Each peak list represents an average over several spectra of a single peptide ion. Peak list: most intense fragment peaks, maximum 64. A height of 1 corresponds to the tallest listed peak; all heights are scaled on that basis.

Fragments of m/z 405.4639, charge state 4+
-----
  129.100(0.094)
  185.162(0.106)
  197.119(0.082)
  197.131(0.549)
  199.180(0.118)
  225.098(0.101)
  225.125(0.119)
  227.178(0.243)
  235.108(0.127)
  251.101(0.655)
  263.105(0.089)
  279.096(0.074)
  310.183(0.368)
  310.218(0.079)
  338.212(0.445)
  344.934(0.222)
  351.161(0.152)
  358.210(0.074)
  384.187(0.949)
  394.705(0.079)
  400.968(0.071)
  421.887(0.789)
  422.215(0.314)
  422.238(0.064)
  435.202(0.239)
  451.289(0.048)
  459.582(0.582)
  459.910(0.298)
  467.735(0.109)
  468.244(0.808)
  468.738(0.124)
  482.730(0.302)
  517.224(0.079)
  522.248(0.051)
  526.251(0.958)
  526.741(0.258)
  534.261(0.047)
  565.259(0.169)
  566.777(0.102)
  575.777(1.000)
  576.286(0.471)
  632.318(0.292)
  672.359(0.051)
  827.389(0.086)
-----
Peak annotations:
y2: 310.18
y4: 576.29
y6: 827.39
y7^2+: 482.73
y8^2+: 526.25
y8^3+: 351.16
y9^2+: 575.78
y9^3+: 384.19
y10^2+: 632.32
y10^3+: 421.89
y11^3+: 459.58
y11^4+: 344.93
y3-NH3: 422.22
y8-H2O^2+: 517.22
y9-H2O^2+: 566.78
b2-H2O: 225.13
b3-H2O: 338.21
b4-H2O: 451.29
parent-H2O^4+: 400.97
internal-LL-CO: 199.18
internal-SH: 225.10
internal-LL: 227.18
y11^3+ 13C: 459.91
What it could be:
* ELLLVSHNHHEYK 0.99
Molecular formula: C73H111N21O21
Theoretical neutral mass: 1617.8263 Da
Cleavages seen: 8 of 12
Order taken from the database: E1-L2, N8-H9, H10-E11, Y12-K13

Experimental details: Origin (species): Zea mays. These are CID spectra.